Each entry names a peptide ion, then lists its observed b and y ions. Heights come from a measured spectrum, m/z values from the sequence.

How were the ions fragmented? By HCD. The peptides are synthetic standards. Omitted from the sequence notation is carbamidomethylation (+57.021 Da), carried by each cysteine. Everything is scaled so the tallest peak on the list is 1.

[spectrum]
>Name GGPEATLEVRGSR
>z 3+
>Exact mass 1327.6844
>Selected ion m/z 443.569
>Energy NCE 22
#m/z | Intensity | assignment
494.780 | 1.000 | y(9)++
459.262 | 0.551 | y(8)++
559.302 | 0.490 | y(10)++
607.828 | 0.304 | y(11)++
287.675 | 0.149 | y(5)++
408.738 | 0.126 | y(7)++
341.146 | 0.075 | b(4)
412.183 | 0.063 | b(5)
212.103 | 0.057 | b(3)
115.050 | 0.046 | b(2)
352.196 | 0.039 | y(6)++
513.230 | 0.010 | b(6)
175.119 | 0.005 | y(1)
505.767 | 0.004 | b(10)++
574.342 | 0.003 | y(5)
636.339 | 0.003 | y(12)++
319.172 | 0.003 | y(3)
626.314 | 0.003 | b(7)
755.357 | 0.002 | b(8)
238.140 | 0.002 | y(4)++

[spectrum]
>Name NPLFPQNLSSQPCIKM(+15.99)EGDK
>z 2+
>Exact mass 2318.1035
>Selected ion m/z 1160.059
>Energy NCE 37
#m/z | Intensity | assignment
325.187 | 1.000 | b(3)
1029.493 | 0.510 | b(18)++
212.103 | 0.503 | b(2)
1093.502 | 0.271 | y(9)
472.255 | 0.131 | b(4)
723.334 | 0.086 | y(6)
595.239 | 0.080 | y(5)
1395.624 | 0.077 | y(12)
448.204 | 0.052 | y(4)
319.161 | 0.048 | y(3)
1847.863 | 0.046 | y(16)
1622.751 | 0.036 | y(14)
924.435 | 0.034 | y(16)++
1308.592 | 0.028 | y(11)
147.113 | 0.027 | y(1)
836.418 | 0.027 | y(7)
996.449 | 0.025 | y(8)

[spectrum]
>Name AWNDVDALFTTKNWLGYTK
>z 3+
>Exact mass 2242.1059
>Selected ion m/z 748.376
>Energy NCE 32
#m/z | Intensity | assignment
258.124 | 1.000 | b(2)
993.502 | 0.512 | y(17)++
468.245 | 0.429 | y(4)
1358.710 | 0.427 | y(11)
1211.642 | 0.396 | y(10)
248.160 | 0.325 | y(2)
829.433 | 0.316 | y(14)++
881.452 | 0.252 | y(7)
771.919 | 0.238 | y(13)++
1110.594 | 0.236 | y(9)
936.481 | 0.215 | y(16)++
878.967 | 0.210 | y(15)++
581.329 | 0.177 | y(5)
679.859 | 0.164 | y(11)++
1009.547 | 0.147 | y(8)
767.409 | 0.144 | y(6)
736.401 | 0.121 | y(12)++
147.113 | 0.117 | y(1)
411.224 | 0.114 | y(3)
487.194 | 0.112 | b(4)
1471.794 | 0.104 | y(12)
1657.858 | 0.082 | y(14)
606.325 | 0.077 | y(10)++
372.167 | 0.073 | b(3)
1542.832 | 0.051 | y(13)
555.801 | 0.029 | y(9)++
586.262 | 0.017 | b(5)
505.277 | 0.016 | y(8)++
1086.542 | 0.012 | y(18)++

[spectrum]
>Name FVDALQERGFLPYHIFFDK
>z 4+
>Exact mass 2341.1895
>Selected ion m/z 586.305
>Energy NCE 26
#m/z | Intensity | assignment
699.358 | 1.000 | y(17)+++
732.702 | 0.133 | b(18)+++
732.381 | 0.127 | y(18)+++
247.144 | 0.123 | b(2)
661.016 | 0.109 | y(16)+++
533.771 | 0.085 | y(8)++
1066.536 | 0.063 | y(8)
669.361 | 0.041 | y(5)
637.337 | 0.031 | y(15)+++
403.713 | 0.030 | y(6)++
556.277 | 0.023 | y(4)
362.171 | 0.022 | b(3)
147.113 | 0.021 | y(1)
599.642 | 0.021 | y(14)+++
694.360 | 0.019 | b(17)+++
969.483 | 0.018 | y(7)
955.502 | 0.018 | y(15)++
806.420 | 0.017 | y(6)
582.296 | 0.016 | b(10)++
590.313 | 0.016 | y(9)++
991.020 | 0.015 | y(16)++
638.838 | 0.015 | b(11)++

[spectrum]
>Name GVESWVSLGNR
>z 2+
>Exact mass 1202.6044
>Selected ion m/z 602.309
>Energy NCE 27
#m/z | Intensity | assignment
546.299 | 1.000 | y(5)
645.368 | 0.879 | y(6)
918.479 | 0.445 | y(8)
157.097 | 0.365 | b(2)
831.447 | 0.335 | y(7)
346.183 | 0.276 | y(3)
1047.522 | 0.206 | y(9)
459.267 | 0.168 | y(4)
286.140 | 0.126 | b(3)
373.172 | 0.111 | b(4)
559.251 | 0.070 | b(5)
1029.500 | 0.049 | b(10)
658.320 | 0.048 | b(6)
289.162 | 0.042 | y(2)
175.119 | 0.034 | y(1)
416.227 | 0.033 | y(7)++
745.352 | 0.010 | b(7)
858.436 | 0.006 | b(8)
459.743 | 0.005 | y(8)++
573.799 | 0.004 | y(10)++
323.188 | 0.004 | y(6)++

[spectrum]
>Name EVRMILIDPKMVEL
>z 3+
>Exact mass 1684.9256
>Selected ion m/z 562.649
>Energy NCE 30
#m/z | Intensity | assignment
742.428 | 1.000 | b(6)
970.539 | 0.869 | b(8)
132.102 | 0.788 | y(1)
716.401 | 0.630 | y(6)
629.344 | 0.583 | b(5)
855.512 | 0.399 | b(7)
663.867 | 0.286 | b(11)++
229.118 | 0.187 | b(2)
516.260 | 0.173 | b(4)
713.401 | 0.161 | b(12)++
358.704 | 0.132 | y(6)++
831.428 | 0.128 | y(7)
777.923 | 0.096 | b(13)++
371.718 | 0.056 | b(6)++
428.260 | 0.055 | b(7)++
315.176 | 0.050 | b(5)++
619.348 | 0.048 | y(5)
598.347 | 0.045 | b(10)++
261.145 | 0.040 | y(2)
258.634 | 0.031 | b(4)++
385.219 | 0.027 | b(3)

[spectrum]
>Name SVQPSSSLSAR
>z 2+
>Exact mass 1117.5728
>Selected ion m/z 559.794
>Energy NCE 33
#m/z | Intensity | assignment
804.421 | 1.000 | y(8)
187.108 | 0.143 | b(2)
707.368 | 0.102 | y(7)
932.480 | 0.085 | y(9)
315.166 | 0.067 | b(3)
620.336 | 0.065 | y(6)
533.304 | 0.062 | y(5)
175.119 | 0.059 | y(1)
446.272 | 0.055 | y(4)
402.714 | 0.054 | y(8)++
333.188 | 0.047 | y(3)
786.399 | 0.033 | b(8)
246.156 | 0.016 | y(2)

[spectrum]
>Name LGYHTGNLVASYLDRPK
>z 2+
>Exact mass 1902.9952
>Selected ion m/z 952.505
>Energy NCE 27
#m/z | Intensity | assignment
785.920 | 1.000 | y(14)++
1433.775 | 0.838 | y(13)
1332.727 | 0.746 | y(12)
949.510 | 0.733 | y(8)
400.267 | 0.572 | y(3)
1048.579 | 0.565 | y(9)
572.283 | 0.477 | b(5)
955.500 | 0.426 | b(9)
867.452 | 0.419 | y(15)++
471.235 | 0.370 | b(4)
856.431 | 0.358 | b(8)
878.473 | 0.352 | y(7)
830.926 | 0.323 | b(15)++
1504.743 | 0.292 | b(14)
743.347 | 0.288 | b(7)
1161.663 | 0.256 | y(10)
1275.706 | 0.216 | y(11)
1026.537 | 0.211 | b(10)
879.452 | 0.188 | b(16)++
895.963 | 0.163 | y(16)++
791.441 | 0.159 | y(6)
515.294 | 0.147 | y(4)
628.378 | 0.138 | y(5)
244.166 | 0.114 | y(2)
717.391 | 0.101 | y(13)++
171.113 | 0.088 | b(2)
1570.834 | 0.081 | y(14)

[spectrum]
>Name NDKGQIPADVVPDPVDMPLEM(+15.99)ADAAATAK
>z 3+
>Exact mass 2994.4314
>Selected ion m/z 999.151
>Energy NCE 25
#m/z | Intensity | assignment
929.932 | 1.000 | y(18)++
1137.590 | 0.799 | b(11)
1204.588 | 0.622 | y(12)
656.336 | 0.591 | b(6)
602.798 | 0.589 | y(12)++
823.892 | 0.454 | y(16)++
1038.521 | 0.265 | b(10)
519.764 | 0.202 | b(10)++
1450.655 | 0.181 | y(14)
470.230 | 0.173 | b(9)++
668.318 | 0.170 | y(13)++
994.451 | 0.169 | y(10)
939.453 | 0.156 | b(9)
1349.670 | 0.147 | b(13)
979.466 | 0.146 | y(19)++
1858.856 | 0.142 | y(18)
865.408 | 0.121 | y(9)
896.433 | 0.120 | b(17)++
1335.628 | 0.103 | y(13)
569.299 | 0.092 | b(11)++
1170.558 | 0.083 | y(23)++
218.150 | 0.082 | y(2)
543.252 | 0.076 | b(5)
830.912 | 0.072 | b(16)++
532.309 | 0.069 | y(6)
1107.535 | 0.069 | y(11)
390.235 | 0.061 | y(4)
647.336 | 0.060 | y(7)
1646.776 | 0.056 | y(16)
319.198 | 0.054 | y(3)
147.113 | 0.047 | y(1)
718.373 | 0.040 | y(8)
1791.858 | 0.035 | b(17)
461.272 | 0.034 | y(5)
1660.818 | 0.034 | b(16)
773.399 | 0.033 | b(15)++

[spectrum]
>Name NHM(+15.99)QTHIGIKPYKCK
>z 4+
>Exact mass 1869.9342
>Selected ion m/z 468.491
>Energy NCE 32
#m/z | Intensity | assignment
348.181 | 1.000 | y(5)++
695.354 | 0.761 | y(5)
553.823 | 0.728 | y(9)++
497.281 | 0.590 | y(8)++
252.109 | 0.518 | b(2)
307.143 | 0.423 | y(2)
598.302 | 0.327 | y(4)
435.238 | 0.289 | y(3)
540.618 | 0.286 | y(13)+++
383.158 | 0.262 | b(6)++
147.113 | 0.246 | y(1)
412.228 | 0.182 | y(6)++
622.353 | 0.162 | y(10)++
586.304 | 0.156 | y(14)+++
524.753 | 0.154 | b(9)++
588.801 | 0.147 | b(10)++
415.238 | 0.132 | y(10)+++
672.876 | 0.114 | y(11)++
823.449 | 0.101 | y(6)
425.221 | 0.088 | b(11)+++
765.310 | 0.078 | b(6)
628.251 | 0.075 | b(5)
993.555 | 0.063 | y(8)

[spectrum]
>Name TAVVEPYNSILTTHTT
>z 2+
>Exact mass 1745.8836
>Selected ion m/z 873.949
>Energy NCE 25
#m/z | Intensity | assignment
1247.627 | 1.000 | y(11)
272.160 | 0.718 | b(3)
500.271 | 0.354 | b(5)
371.229 | 0.332 | b(4)
624.317 | 0.304 | y(11)++
1376.669 | 0.300 | y(12)
173.092 | 0.280 | b(2)
873.468 | 0.175 | y(8)
1475.738 | 0.147 | y(13)
560.267 | 0.128 | y(5)
673.352 | 0.123 | y(6)
688.838 | 0.081 | y(12)++
787.907 | 0.064 | y(14)++
738.372 | 0.053 | y(13)++
987.511 | 0.049 | y(9)
459.220 | 0.041 | y(4)
358.172 | 0.040 | y(3)
1150.574 | 0.035 | y(10)
786.436 | 0.029 | y(7)
1187.631 | 0.014 | b(11)
597.324 | 0.014 | b(6)
1574.806 | 0.014 | y(14)
961.463 | 0.012 | b(9)
221.113 | 0.012 | y(2)
760.388 | 0.010 | b(7)
814.420 | 0.010 | b(15)++
1074.547 | 0.010 | b(10)
823.425 | 0.006 | y(15)++
437.237 | 0.005 | y(8)++
763.896 | 0.005 | b(14)++
120.066 | 0.003 | y(1)
575.791 | 0.003 | y(10)++

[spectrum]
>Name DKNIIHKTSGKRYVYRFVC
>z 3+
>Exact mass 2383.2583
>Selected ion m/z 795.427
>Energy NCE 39
#m/z | Intensity | assignment
179.048 | 1.000 | y(1)
900.970 | 0.722 | y(14)++
358.172 | 0.634 | b(3)
957.512 | 0.602 | y(15)++
244.129 | 0.506 | b(2)
832.440 | 0.364 | y(13)++
768.393 | 0.283 | y(12)++
1006.482 | 0.217 | y(7)
471.256 | 0.176 | b(4)
1071.075 | 0.166 | y(17)++
1014.054 | 0.135 | y(16)++
820.965 | 0.131 | b(14)++
717.869 | 0.116 | y(11)++
744.350 | 0.103 | y(5)
278.117 | 0.100 | y(2)
674.353 | 0.088 | y(10)++

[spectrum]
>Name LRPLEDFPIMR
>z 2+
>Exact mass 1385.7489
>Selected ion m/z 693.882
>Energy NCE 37
#m/z | Intensity | assignment
663.365 | 1.000 | y(5)
1117.571 | 0.791 | y(9)
724.399 | 0.769 | b(6)
175.119 | 0.478 | y(1)
270.192 | 0.400 | b(2)
871.467 | 0.295 | b(7)
907.434 | 0.189 | y(7)
516.296 | 0.183 | y(4)
778.392 | 0.131 | y(6)
1020.518 | 0.113 | y(8)
559.289 | 0.092 | y(9)++
1081.604 | 0.082 | b(9)
609.372 | 0.071 | b(5)
1212.645 | 0.057 | b(10)
306.159 | 0.044 | y(2)
637.340 | 0.043 | y(10)++
484.764 | 0.033 | b(8)++
436.237 | 0.020 | b(7)++
968.520 | 0.019 | b(8)
362.703 | 0.019 | b(6)++